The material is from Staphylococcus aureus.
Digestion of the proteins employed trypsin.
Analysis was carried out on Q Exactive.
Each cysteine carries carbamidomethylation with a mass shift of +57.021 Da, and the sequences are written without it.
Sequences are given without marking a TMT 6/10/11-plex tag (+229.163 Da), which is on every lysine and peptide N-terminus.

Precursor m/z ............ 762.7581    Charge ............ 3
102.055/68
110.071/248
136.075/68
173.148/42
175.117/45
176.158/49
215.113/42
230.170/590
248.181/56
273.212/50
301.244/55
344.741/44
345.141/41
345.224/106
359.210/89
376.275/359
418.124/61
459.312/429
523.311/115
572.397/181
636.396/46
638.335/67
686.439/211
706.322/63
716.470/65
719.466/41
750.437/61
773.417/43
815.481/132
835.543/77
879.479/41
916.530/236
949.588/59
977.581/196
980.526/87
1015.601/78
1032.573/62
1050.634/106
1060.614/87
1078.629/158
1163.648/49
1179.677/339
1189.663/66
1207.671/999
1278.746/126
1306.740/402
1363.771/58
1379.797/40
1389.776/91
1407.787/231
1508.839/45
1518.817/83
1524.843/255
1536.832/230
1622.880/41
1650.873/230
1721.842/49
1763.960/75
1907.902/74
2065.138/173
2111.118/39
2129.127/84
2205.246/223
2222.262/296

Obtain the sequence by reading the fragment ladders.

A neutral mass of 2285.252 Da follows from the precursor at m/z 762.7581 with charge 3+.

Starting from water plus a proton (19.018), the y series reads from the C-terminus:
y1 376.275: +357.257 = K(+229.16)
y2 523.311: +147.036 = M(+15.99)
y3 636.396: +113.085 = L/I
y4 750.437: +114.041 = N
y5 879.479: +129.042 = E
y6 980.526: +101.047 = T
Mass difference, last y ion to MH+: 1305.73 = a gap, not read here

Here is the b series, read from the N-terminus and starting from a proton (1.007):
b1 359.210: +358.203 = E with the terminal +229.16
b2 716.470: +357.260 = K(+229.16)
b4 977.581: +261.111 = a gap that fits F + N (order open)
b5 1078.629: +101.048 = T
b6 1207.671: +129.042 = E
b7 1306.740: +99.069 = V
b8 1407.787: +101.047 = T
b9 1536.832: +129.045 = E
b10 1650.873: +114.041 = N
b11 1763.960: +113.087 = L/I
Delta mass, final b ion to full peptide (MH+ minus water): 504.29 = a gap that fits K(+229.16) + M(+15.99) (order open)

Sequence with mass gaps: EK[261.111 Da]TEVTENLM[Oxidation]K. L is written for L/I.

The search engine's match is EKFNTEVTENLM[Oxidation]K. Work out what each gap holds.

261.111: FN, 261.111 by calculation
The peptide's calculated mass is 2285.255 Da.

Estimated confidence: confident, 99%
Ions assigned:
376.275 → y1
523.311 → y2
636.396 → y3
750.437 → y4
879.479 → y5
980.526 → y6
359.210 → b1
716.470 → b2
977.581 → b4
1078.629 → b5
1207.671 → b6
1306.740 → b7
1407.787 → b8
1536.832 → b9
1650.873 → b10
1763.960 → b11
459.312 → y2-CH4SO
572.397 → y3-CH4SO
686.439 → y4-CH4SO
815.481 → y5-CH4SO
916.530 → y6-CH4SO
1015.601 → y7-CH4SO
1060.614 → b5-H2O
1189.663 → b6-H2O
1389.776 → b8-H2O
1518.817 → b9-H2O
835.543 → a3
949.588 → a4
1050.634 → a5
1179.677 → a6
1278.746 → a7
1379.797 → a8
1508.839 → a9
1622.880 → a10
345.141 → int NTE
102.055 → Imm-E
230.170 → tag ion